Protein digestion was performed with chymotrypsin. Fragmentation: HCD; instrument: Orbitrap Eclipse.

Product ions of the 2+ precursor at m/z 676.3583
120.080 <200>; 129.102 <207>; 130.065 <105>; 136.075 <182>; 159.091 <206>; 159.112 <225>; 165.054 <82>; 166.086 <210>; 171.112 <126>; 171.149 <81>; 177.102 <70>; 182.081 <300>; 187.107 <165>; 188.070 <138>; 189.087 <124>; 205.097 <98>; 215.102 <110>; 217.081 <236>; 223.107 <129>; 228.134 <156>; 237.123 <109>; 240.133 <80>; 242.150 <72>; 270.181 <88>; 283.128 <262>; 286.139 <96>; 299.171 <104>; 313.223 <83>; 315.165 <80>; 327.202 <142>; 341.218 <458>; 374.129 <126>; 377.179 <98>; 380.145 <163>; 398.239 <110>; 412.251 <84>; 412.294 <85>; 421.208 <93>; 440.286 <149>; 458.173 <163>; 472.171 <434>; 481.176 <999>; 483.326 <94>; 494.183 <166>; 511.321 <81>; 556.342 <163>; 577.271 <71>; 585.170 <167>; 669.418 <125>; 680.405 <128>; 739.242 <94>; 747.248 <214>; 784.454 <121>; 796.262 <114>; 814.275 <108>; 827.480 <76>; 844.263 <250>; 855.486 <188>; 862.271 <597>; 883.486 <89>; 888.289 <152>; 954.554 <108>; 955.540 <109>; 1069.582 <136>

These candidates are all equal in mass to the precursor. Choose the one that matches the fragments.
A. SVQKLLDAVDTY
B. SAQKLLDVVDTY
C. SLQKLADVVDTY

The answer is A, SVQKLLDAVDTY. Count the b and y ions that match: 10 for A, 5 for B and 5 for C.

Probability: 0.99
Fragment annotation: imm Y at 136.075 | a2 at 159.112 | y1 at 182.081 | b2 at 187.107 | y2 at 283.128 | internal DAV at 286.139 | b3 at 315.165 | y3-H2O at 380.145 | internal QKLL at 483.326 | b5 at 556.342 | b6 at 669.418 | b7 at 784.454 | b8 at 855.486 | b9 at 954.554 | b10 at 1069.582